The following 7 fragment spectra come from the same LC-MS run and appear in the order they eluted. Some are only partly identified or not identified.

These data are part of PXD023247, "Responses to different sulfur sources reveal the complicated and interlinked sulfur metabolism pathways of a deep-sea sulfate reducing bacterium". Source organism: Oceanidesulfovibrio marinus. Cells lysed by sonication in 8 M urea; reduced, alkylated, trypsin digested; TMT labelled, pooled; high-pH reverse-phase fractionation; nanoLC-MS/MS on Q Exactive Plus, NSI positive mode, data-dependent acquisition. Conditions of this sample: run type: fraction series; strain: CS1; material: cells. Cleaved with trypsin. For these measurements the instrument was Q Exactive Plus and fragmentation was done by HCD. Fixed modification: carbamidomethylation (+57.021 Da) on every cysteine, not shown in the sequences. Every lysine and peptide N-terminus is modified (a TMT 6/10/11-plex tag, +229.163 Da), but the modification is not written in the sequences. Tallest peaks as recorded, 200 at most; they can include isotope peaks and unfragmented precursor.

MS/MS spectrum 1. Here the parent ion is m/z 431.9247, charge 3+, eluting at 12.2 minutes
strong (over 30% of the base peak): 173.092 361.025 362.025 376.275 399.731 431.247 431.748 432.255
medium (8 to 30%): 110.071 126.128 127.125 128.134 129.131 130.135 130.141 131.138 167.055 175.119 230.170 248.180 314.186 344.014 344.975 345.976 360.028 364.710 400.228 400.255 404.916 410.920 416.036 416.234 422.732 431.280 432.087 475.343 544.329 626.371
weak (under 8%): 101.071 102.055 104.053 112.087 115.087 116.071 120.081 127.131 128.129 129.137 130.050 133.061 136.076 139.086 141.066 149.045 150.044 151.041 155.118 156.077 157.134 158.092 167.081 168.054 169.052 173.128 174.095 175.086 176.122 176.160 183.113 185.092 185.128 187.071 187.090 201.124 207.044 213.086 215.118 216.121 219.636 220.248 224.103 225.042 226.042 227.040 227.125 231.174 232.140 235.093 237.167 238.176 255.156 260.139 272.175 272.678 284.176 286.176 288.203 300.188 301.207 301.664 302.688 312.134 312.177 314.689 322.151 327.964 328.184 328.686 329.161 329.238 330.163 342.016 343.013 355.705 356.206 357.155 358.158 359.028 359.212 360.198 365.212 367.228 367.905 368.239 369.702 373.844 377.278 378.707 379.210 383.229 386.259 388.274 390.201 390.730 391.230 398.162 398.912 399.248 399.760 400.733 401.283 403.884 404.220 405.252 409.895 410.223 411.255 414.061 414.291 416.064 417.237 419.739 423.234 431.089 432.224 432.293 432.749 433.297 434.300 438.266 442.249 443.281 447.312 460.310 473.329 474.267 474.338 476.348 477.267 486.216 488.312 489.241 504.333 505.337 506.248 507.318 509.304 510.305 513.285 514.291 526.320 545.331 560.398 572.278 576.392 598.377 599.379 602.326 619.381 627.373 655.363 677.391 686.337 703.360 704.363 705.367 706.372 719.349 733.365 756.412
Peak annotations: -
Best match: no reliable match

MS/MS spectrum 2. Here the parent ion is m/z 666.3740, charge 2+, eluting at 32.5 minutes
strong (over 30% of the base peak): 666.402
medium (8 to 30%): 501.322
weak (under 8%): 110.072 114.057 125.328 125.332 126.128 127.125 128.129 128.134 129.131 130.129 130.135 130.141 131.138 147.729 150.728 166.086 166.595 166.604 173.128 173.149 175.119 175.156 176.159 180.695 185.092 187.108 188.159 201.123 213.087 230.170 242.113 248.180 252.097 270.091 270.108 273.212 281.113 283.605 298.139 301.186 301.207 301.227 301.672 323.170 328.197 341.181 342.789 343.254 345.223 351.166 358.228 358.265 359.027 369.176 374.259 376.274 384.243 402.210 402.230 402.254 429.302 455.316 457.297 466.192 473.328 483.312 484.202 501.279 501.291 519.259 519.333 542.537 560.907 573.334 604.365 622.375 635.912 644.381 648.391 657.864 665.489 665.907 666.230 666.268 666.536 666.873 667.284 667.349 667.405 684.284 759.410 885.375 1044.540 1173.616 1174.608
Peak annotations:
* 175.119 = y1 +R
* 345.223 = y3 +GL
* 573.334 = y5 +VE
* 301.207 = b1 +A
* 402.254 = b2 +T
* 644.381 = b4 +LE
* 759.410 = b5 +D
* 1044.540 = b8 +VEG
* 328.197 = y3-17
* 384.243 = b2-18
* 273.212 = a1
* 374.259 = a2
* 657.864 = p-17^2
* 230.170 = intact tag
* 126.128 = tag reporter
* 127.125 = tag reporter
* 128.129 = tag reporter
* 128.134 = tag reporter
* 129.131 = tag reporter
* 130.129 = tag reporter
* 130.135 = tag reporter
* 130.141 = tag reporter
* 131.138 = tag reporter
Best match: ATLEDVEGLR (60%)

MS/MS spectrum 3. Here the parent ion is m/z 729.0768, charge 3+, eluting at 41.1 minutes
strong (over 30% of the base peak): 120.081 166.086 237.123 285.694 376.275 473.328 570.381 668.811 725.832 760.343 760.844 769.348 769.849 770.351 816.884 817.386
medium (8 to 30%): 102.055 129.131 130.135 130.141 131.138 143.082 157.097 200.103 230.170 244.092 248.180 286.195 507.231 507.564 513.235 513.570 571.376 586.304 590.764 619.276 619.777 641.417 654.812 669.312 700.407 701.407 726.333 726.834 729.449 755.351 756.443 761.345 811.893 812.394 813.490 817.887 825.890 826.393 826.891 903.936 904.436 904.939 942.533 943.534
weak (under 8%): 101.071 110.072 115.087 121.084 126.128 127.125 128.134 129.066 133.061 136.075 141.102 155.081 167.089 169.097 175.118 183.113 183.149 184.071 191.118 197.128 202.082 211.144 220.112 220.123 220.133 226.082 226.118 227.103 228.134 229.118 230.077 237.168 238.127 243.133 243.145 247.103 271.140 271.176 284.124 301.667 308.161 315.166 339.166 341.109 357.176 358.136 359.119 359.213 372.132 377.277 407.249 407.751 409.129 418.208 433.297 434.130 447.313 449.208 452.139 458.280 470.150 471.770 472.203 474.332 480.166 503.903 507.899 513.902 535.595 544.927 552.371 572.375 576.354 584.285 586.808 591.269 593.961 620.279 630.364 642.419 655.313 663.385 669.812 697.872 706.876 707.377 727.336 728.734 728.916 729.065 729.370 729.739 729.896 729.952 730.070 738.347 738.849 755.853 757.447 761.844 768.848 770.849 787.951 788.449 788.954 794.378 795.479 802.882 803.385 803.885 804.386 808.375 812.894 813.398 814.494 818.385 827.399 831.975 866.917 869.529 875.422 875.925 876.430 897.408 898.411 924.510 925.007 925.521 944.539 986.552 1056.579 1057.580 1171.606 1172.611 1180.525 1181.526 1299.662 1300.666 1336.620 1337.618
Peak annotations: -
Best match: unknown

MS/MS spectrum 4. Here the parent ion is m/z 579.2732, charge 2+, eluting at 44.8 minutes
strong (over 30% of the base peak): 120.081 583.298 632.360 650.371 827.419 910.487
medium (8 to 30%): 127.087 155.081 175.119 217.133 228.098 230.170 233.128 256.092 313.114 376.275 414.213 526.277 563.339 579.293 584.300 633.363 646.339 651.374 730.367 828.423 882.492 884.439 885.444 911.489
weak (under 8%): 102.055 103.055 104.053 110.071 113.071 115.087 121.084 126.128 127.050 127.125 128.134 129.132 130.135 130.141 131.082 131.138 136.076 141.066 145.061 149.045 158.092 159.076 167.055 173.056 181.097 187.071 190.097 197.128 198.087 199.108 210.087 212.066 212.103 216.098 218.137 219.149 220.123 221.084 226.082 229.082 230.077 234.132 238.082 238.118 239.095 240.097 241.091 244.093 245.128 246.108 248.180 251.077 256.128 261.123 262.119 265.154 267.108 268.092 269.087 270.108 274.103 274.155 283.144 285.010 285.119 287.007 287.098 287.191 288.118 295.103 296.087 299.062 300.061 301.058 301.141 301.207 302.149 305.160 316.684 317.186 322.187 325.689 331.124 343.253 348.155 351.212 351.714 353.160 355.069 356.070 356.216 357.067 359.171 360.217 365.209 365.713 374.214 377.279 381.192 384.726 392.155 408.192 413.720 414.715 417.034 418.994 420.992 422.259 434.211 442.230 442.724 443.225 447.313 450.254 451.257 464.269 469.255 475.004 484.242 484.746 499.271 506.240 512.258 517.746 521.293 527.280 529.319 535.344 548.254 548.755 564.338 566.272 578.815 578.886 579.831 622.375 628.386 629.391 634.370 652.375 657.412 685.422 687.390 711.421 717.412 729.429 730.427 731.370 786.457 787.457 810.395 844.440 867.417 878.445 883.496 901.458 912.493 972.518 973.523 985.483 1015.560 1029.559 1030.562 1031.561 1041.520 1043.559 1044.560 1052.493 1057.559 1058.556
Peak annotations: -
Best match: no confident match

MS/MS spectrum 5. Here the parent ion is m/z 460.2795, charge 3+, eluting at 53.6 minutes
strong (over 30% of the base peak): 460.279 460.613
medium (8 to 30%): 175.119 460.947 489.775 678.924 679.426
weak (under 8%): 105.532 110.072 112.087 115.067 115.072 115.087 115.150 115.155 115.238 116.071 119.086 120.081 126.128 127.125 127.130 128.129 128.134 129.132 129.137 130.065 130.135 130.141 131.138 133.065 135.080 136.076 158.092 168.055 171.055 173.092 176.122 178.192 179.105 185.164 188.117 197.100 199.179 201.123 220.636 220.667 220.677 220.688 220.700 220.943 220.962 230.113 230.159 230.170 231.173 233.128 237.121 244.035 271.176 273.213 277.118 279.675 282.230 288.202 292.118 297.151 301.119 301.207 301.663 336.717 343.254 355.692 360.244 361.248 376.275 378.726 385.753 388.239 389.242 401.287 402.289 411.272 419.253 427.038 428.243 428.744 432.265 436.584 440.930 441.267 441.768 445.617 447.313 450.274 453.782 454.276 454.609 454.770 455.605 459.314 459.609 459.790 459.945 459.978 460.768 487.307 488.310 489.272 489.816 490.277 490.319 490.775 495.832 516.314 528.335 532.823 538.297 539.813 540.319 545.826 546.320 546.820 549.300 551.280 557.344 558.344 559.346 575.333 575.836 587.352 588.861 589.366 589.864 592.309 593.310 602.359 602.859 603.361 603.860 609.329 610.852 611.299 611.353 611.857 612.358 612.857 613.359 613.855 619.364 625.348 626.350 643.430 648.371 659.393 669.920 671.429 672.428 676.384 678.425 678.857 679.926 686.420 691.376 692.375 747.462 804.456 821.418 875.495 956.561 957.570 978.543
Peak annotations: -
Best match: not identified

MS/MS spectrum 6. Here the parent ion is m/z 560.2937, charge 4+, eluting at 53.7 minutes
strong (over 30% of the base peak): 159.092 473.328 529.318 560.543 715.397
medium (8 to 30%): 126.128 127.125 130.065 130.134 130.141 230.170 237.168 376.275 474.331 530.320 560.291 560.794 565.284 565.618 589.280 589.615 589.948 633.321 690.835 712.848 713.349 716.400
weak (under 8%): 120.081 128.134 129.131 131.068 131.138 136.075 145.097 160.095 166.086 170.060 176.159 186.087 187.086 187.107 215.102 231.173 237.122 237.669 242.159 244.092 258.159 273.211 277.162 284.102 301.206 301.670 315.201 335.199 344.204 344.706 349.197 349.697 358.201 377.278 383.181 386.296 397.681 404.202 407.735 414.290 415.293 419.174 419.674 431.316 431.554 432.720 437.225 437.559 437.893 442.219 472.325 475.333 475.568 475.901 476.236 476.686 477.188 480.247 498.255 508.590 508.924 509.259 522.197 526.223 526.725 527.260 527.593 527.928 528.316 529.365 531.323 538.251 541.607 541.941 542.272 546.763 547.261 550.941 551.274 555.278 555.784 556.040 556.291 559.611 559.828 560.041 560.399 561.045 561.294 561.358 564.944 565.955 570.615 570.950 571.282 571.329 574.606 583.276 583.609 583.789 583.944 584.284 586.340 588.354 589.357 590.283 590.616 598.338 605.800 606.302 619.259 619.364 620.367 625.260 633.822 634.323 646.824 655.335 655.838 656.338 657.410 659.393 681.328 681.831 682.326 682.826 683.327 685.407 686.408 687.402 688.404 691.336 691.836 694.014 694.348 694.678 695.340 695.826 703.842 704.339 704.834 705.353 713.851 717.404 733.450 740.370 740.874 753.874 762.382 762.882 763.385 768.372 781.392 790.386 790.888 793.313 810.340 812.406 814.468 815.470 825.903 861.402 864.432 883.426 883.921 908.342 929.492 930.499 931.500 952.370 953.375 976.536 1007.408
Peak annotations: -
Best match: unknown

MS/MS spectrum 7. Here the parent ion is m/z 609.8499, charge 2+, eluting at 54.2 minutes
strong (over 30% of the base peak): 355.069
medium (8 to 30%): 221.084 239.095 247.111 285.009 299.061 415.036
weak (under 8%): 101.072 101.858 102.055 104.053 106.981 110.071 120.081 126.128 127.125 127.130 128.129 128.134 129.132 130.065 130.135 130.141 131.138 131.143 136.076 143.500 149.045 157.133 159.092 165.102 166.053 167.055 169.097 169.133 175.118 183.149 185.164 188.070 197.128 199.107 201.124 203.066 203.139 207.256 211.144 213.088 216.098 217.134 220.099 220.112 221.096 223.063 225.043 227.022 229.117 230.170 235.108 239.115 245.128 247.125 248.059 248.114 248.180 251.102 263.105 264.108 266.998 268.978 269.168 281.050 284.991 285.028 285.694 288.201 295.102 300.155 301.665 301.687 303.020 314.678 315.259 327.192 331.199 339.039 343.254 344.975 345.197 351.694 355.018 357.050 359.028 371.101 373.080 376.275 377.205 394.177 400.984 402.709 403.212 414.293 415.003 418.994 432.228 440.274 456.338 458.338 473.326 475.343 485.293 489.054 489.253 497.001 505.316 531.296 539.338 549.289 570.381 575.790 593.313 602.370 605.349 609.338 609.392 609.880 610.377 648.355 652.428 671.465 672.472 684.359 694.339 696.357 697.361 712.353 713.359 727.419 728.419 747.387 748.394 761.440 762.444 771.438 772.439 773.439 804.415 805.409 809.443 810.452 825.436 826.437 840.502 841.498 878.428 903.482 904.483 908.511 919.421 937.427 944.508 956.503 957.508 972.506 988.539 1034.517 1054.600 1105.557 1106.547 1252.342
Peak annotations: -
Best match: no reliable match